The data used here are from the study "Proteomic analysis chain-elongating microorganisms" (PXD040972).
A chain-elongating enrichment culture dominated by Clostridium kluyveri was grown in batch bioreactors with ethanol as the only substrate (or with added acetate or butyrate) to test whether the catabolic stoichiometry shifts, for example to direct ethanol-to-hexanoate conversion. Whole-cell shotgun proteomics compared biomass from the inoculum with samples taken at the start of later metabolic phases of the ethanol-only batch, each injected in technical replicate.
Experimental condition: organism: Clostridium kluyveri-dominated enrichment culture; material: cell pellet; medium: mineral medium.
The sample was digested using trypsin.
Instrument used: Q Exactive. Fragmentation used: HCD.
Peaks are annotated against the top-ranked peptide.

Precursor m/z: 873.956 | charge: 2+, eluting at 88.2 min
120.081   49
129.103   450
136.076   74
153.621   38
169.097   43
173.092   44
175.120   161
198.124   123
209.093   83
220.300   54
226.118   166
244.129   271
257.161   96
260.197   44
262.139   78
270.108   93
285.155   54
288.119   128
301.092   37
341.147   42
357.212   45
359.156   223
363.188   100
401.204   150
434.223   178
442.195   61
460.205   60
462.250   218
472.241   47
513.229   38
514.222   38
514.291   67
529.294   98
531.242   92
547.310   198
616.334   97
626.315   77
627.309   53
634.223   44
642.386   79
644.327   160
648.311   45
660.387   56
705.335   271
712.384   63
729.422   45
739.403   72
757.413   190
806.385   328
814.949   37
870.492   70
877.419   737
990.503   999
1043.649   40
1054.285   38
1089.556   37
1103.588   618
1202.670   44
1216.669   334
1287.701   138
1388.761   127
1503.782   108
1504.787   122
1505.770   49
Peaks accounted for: 173.092 internal TA | 175.120 y1 | 226.118 b2-18 | 244.129 b2 | 257.161 y2-17 | 270.108 internal DTA-18 | 288.119 internal DTA | 341.147 b3-18 | 359.156 b3 | 401.204 internal DTAL | 442.195 b4-18 | 460.205 b4 | 462.250 y4 | 513.229 b5-18 | 531.242 b5 | 616.334 a6 | 626.315 b6-18 | 644.327 b6 | 648.311 y6 | 705.335 y7 | 739.403 b7-18 | 757.413 b7 | 806.385 y8 | 870.492 b8 | 877.419 y9 | 990.503 y10 | 1103.588 y11 | 1216.669 y12 | 1287.701 y13 | 1388.761 y14 | 1503.782 y15 | 1504.787 y15 iso1
Leading candidate: N(deam)KDTALILATGGEGMVR - probable, 95%
Molecular formula: C73H127N21O26S; Theoretical neutral mass: 1745.8982 Da; Share of listed intensity explained: 72%; Backbone bonds with an ion: 12 of 16; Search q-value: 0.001; Residues the ladder does not order: N1-K2, G12-E13, G14-V16